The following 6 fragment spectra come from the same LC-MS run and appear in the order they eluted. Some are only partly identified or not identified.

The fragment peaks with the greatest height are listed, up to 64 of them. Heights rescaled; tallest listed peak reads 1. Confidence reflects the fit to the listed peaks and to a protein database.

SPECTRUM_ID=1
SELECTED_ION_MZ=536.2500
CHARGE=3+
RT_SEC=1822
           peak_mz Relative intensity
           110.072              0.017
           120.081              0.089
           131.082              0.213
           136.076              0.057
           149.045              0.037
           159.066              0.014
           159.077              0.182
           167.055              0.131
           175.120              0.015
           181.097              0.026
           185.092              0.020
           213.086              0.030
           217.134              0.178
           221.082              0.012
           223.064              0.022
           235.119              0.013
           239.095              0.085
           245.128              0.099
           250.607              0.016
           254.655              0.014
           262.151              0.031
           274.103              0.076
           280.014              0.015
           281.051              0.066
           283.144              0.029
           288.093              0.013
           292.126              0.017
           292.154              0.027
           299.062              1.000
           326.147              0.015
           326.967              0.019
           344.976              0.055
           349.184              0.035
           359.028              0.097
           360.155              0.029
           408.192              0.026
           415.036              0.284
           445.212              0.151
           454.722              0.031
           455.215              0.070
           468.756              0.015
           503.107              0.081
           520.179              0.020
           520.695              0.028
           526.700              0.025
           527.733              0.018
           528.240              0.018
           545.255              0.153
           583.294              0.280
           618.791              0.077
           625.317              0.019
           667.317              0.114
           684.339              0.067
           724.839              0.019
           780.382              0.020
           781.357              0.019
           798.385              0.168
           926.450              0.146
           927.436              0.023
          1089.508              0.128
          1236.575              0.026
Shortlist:
- SADPFYQNTPHSSR (fairly high, 90%)
Protein match: Stabilizer of axonemal microtubules 4 (SAXO4, Q7Z5V6)
Stretches of unproven order: S1-A2, P10-H11
Peak annotations:
* 583.294 = y5
* 131.082 = a2
* 159.077 = b2
* 798.385 = y7
* 545.255 = y9++
* 445.212 = y11+++
* 926.450 = y8
* 1089.508 = y9
* 667.317 = y11++
* 245.128 = y2-NH3
* 120.081 = Imm-F
* 618.791 = y10++
* 274.103 = b3
* 455.215 = y8-NH3++
* 684.339 = y6
* 136.076 = Imm-Y
* 349.184 = y3
* 262.151 = y2
* 454.722 = y8-H2O++
* 213.086 = int. DP
* 360.155 = int. DPF
* 283.144 = y5-H2O++
* 292.154 = y5++
* 408.192 = int. PFY
* 1236.575 = y10
* 185.092 = int. DP-CO
* 780.382 = y7-H2O
* 781.357 = y7-NH3
* 724.839 = y12++
* 110.072 = Imm-H
* 175.120 = y1
* 235.119 = int. PH

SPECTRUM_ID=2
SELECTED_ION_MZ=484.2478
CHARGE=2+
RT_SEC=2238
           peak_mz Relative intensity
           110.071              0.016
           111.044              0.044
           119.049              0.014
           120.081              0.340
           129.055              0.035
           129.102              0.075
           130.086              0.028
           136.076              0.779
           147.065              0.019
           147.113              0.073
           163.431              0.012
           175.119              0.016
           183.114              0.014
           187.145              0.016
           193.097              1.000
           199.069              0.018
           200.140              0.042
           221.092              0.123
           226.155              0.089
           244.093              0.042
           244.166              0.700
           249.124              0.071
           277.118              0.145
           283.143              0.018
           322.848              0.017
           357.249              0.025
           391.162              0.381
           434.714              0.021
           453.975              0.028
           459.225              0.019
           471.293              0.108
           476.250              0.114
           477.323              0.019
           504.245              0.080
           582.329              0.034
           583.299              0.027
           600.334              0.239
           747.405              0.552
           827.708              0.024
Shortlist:
- GYFENIPK (high, 99%)
Protein match: Stabilizer of axonemal microtubules 4 (SAXO4, Q7Z5V6)
Stretches of unproven order: G1-Y2
Peak annotations:
* 193.097 = a2
* 136.076 = Imm-Y
* 244.166 = y2
* 747.405 = y6
* 391.162 = int. FEN
* 120.081 = Imm-F
* 600.334 = y5
* 277.118 = int. FE
* 221.092 = b2
* 471.293 = y4
* 226.155 = y2-H2O
* 504.245 = int. FENI
* 129.102 = y1-H2O
* 147.113 = y1
* 249.124 = int. FE-CO
* 244.093 = int. EN
* 582.329 = y5-H2O
* 130.086 = y1-NH3
* 357.249 = y3

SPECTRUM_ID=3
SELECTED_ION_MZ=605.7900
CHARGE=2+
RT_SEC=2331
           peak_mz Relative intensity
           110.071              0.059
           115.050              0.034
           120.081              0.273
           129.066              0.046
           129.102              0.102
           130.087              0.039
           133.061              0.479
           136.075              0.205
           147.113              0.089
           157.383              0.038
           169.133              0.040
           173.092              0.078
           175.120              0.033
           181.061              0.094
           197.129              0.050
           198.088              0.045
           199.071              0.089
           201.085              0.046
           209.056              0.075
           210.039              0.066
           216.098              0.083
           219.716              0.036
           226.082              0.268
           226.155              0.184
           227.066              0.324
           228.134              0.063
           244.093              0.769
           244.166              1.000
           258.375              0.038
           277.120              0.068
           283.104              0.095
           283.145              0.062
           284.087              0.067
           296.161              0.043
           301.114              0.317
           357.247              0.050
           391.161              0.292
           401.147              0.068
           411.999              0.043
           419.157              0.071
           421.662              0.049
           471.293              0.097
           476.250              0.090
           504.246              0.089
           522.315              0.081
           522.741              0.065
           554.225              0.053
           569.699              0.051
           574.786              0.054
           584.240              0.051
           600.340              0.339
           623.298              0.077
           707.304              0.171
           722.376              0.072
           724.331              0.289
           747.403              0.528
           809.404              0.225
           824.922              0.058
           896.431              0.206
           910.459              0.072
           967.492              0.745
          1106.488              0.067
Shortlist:
- N(deam)QGYFENIPK (medium, 65%)
- NQ(deam)GYFENIPK (very low, 30%)
Protein match: Stabilizer of axonemal microtubules 4 (SAXO4, Q7Z5V6)
Peak annotations (first sequence):
* 244.166 = y2
* 244.093 = b2
* 967.492 = y8
* 747.403 = y6
* 600.340 = y5
* 227.066 = b2-NH3
* 301.114 = b3
* 391.161 = int. FEN
* 120.081 = Imm-F
* 226.082 = b2-H2O
* 136.075 = Imm-Y
* 226.155 = y2-H2O
* 129.102 = y1-H2O
* 471.293 = y4
* 283.104 = b3-H2O
* 504.246 = int. FENI
* 147.113 = y1
* 216.098 = a2
* 910.459 = y7
* 277.120 = int. FE
* 284.087 = b3-NH3
* 228.134 = int. NI
* 554.225 = int. YFEN
* 357.247 = y3
* 130.087 = y1-NH3

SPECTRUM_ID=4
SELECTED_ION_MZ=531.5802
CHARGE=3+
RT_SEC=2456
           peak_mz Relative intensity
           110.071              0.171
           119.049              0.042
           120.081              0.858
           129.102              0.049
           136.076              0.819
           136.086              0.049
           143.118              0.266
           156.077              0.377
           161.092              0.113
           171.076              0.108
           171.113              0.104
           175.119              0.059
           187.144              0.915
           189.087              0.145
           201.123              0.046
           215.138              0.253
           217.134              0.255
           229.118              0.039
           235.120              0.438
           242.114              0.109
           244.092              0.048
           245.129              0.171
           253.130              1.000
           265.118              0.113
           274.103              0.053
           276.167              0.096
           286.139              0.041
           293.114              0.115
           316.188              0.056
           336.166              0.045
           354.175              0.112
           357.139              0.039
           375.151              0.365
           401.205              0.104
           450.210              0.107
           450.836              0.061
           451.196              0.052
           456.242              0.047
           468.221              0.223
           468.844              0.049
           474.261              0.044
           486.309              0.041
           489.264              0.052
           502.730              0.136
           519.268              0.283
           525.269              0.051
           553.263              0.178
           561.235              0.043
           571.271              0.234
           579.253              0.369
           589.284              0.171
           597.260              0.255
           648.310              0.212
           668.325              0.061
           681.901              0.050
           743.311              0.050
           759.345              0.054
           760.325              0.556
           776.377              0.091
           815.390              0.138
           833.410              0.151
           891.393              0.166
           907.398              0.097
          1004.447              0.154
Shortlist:
- TLTSADPFYQ(deam)NTPH (high, 99%)
Protein match: Stabilizer of axonemal microtubules 4 (SAXO4, Q7Z5V6)
Stretches of unproven order: T1-L2, S4-A5
Peak annotations:
* 253.130 = y2
* 187.144 = a2
* 120.081 = Imm-F
* 136.076 = Imm-Y
* 760.325 = y6
* 235.120 = y2-H2O
* 156.077 = y1
* 579.253 = y5-H2O
* 375.151 = int. TSAD
* 217.134 = int. PF-CO
* 597.260 = y5
* 215.138 = b2
* 571.271 = b6-H2O
* 468.221 = y4
* 589.284 = b6
* 245.129 = int. PF
* 110.071 = Imm-H
* 1004.447 = y8
* 833.410 = b8
* 189.087 = int. TS
* 815.390 = b8-H2O
* 502.730 = y8++
* 293.114 = int. YQ(deam)
* 265.118 = int. YQ(deam)-CO
* 161.092 = int. TS-CO
* 354.175 = y3
* 171.076 = int. TS-H2O
* 450.210 = y4-H2O
* 907.398 = y7
* 668.325 = b7-H2O
* 316.188 = b3
* 274.103 = int. SAD
* 451.196 = y4-NH3
* 743.311 = y6-NH3
* 244.092 = int. Q(deam)N
* 456.242 = b5-H2O
* 336.166 = y3-H2O
* 474.261 = b5

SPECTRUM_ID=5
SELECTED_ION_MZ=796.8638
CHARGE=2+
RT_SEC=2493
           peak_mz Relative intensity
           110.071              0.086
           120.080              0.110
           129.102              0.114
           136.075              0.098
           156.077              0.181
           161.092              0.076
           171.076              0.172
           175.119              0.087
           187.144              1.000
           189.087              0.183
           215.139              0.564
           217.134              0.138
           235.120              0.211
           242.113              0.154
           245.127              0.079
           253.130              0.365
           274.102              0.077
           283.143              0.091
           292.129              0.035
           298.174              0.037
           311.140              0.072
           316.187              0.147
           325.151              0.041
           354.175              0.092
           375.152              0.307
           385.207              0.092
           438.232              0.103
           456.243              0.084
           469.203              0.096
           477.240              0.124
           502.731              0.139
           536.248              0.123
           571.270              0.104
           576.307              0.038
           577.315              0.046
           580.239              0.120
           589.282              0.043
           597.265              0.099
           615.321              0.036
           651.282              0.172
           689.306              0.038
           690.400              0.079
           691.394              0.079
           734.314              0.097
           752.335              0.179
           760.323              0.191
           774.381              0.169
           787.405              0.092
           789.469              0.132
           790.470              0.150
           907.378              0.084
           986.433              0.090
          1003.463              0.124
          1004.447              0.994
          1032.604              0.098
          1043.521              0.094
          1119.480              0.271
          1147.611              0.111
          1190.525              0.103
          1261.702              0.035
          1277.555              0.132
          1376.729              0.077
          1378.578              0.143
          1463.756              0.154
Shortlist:
- TLTSADPFYQN(deam)TPH (high, 98%)
Protein match: Stabilizer of axonemal microtubules 4 (SAXO4, Q7Z5V6)
Stretches of unproven order: T1-L2
Peak annotations:
* 187.144 = a2
* 1004.447 = y8
* 215.139 = b2
* 253.130 = y2
* 375.152 = int. TSAD
* 1119.480 = y9
* 235.120 = y2-H2O
* 760.323 = y6
* 189.087 = int. TS
* 156.077 = y1
* 651.282 = int. PFYQN(deam)
* 171.076 = int. TS-H2O
* 316.187 = b3
* 1378.578 = y12
* 502.731 = y8++
* 217.134 = int. PF-CO
* 1277.555 = y11
* 536.248 = int. PFYQ
* 580.239 = y5-NH3
* 120.080 = Imm-F
* 571.270 = b6-H2O
* 1190.525 = y10
* 597.265 = y5
* 136.075 = Imm-Y
* 469.203 = y4
* 354.175 = y3
* 385.207 = b4-H2O
* 283.143 = int. FY-CO
* 986.433 = y8-H2O
* 110.071 = Imm-H
* 456.243 = b5-H2O
* 907.378 = y7
* 245.127 = int. PF
* 274.102 = int. SAD
* 161.092 = int. TS-CO
* 311.140 = int. FY
* 589.282 = b6
* 298.174 = b3-H2O
* 292.129 = int. YQ

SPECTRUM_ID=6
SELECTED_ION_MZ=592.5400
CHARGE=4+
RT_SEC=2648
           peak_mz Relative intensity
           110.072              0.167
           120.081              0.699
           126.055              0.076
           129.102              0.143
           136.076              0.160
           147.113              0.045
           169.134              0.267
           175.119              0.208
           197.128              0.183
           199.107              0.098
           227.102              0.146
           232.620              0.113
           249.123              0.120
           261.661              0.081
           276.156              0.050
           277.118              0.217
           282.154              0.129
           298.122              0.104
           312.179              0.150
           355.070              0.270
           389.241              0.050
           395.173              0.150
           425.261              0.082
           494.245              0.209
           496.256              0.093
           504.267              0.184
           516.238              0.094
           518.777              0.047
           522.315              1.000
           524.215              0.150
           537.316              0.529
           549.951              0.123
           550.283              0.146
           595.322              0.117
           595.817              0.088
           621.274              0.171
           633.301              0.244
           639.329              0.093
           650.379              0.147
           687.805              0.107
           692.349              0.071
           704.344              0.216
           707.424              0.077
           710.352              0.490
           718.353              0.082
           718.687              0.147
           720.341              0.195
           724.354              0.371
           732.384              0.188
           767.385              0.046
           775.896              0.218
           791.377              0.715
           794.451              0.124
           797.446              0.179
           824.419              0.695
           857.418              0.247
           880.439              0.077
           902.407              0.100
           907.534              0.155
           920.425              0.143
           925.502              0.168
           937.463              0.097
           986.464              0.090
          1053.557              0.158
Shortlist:
- (ac)-PPPC(cam)PEPSSVSHQQFQPLHR (high, 99%)
Protein match: Stabilizer of axonemal microtubules 4 (SAXO4, Q7Z5V6)
Stretches of unproven order: P1-C4, P5-E6, S9-V10
Peak annotations:
* 522.315 = y4
* 120.081 = Imm-F
* 824.419 = y14++
* 775.896 = y13++
* 175.119 = y1
* 732.384 = y12++
* 797.446 = y6
* 925.502 = y7
* 110.072 = Imm-H
* 1053.557 = y8
* 312.179 = y2
* 650.379 = y5
* 550.283 = y14+++ iso1
* 549.951 = y14+++
* 937.463 = y16++
* 639.329 = y10++
* 595.817 = y9++
* 425.261 = y3
* 261.661 = y4++
* 880.439 = y15-NH3++
* 518.777 = y8-NH3++
* 767.385 = y13-NH3++

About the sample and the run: The analysed material came from Homo sapiens. Fragment ions were generated by HCD.